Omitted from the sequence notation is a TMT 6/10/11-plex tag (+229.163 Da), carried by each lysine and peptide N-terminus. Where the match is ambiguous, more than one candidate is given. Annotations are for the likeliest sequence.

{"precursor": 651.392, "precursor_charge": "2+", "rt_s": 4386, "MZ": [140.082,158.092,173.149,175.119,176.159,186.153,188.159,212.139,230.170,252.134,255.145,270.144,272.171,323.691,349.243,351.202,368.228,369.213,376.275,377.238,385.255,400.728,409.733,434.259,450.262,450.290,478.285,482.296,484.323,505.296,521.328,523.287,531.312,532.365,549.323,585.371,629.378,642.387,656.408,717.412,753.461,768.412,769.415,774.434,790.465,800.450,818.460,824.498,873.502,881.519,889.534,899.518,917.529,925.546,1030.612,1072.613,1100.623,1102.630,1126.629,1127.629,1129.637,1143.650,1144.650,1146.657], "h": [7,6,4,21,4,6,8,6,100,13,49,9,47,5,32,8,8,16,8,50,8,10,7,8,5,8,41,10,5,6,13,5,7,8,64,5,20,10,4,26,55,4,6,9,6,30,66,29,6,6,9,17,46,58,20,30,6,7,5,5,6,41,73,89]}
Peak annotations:
230.17  cleaved tag
818.46  b6
549.32  b3
925.55  y9
753.46  y7
377.24  b1
255.15  y2-17
272.17  y2
917.53  b7
478.29  b2
349.24  a1
800.45  b6-18
824.50  y8
717.41  b5
175.12  y1
1030.61  b8
899.52  b7-18
369.21  PATV internal
521.33  a3
252.13  TAP-18 internal
642.39  precursor-18^2
482.30  PATVI internal
270.14  TAP internal
889.53  a7
450.29  a2
385.26  y3
368.23  y3-17
531.31  b3-18
158.09  y1-17
790.47  a6
484.32  y4
585.37  y5
656.41  y6
Best hit: FTAPATVIPR, probability 99%
Modified residues: only the fixed ones
Elemental formula: C58[13C]4H101N14[15N]O15
Intensity explained: 68%
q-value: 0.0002
Precursor neutral mass: 1300.769 Da
Order taken from the database: none

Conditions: Sample species: Drosophila melanogaster. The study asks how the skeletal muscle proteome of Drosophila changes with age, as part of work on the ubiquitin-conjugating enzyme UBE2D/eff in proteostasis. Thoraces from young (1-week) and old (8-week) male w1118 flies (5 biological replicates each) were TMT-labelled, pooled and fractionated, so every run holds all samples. Conditions of this sample: run type: fraction series; strain: w1118; material: thorax (skeletal muscle), male; mixed conditions: age 1 week and 8 weeks; fraction: 5. The protease used was trypsin. Run on Orbitrap Fusion, fragmented with HCD.